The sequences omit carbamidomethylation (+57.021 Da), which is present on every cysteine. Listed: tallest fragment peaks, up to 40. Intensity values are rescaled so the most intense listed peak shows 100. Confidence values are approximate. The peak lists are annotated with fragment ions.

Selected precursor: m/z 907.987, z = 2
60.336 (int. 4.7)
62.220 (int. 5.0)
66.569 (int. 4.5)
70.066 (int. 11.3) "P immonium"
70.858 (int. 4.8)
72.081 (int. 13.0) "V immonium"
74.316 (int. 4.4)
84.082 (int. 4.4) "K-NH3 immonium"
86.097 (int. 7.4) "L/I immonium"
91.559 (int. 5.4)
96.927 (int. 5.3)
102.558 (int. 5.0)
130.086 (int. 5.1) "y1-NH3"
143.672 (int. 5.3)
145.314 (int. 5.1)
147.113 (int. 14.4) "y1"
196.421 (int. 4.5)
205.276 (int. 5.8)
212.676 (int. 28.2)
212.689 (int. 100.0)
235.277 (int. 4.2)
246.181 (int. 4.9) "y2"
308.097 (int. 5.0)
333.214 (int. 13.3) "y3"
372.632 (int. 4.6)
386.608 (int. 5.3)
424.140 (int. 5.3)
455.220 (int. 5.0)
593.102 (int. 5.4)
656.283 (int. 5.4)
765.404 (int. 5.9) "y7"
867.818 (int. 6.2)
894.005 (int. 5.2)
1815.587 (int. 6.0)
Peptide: LNRLPAAAAGDMVMASVK (uncertain)
Neutral mass: 1813.959 Da

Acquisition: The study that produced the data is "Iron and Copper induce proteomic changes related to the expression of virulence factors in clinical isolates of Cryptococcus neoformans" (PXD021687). Material from Cryptococcus neoformans VNI was analysed. Sample details: strain: clinical isolate 2807 (VNI); material: cytoplasmic protein extract of yeast cells; medium: minimal medium. Cleavage enzyme: trypsin. Run on Q Exactive HF.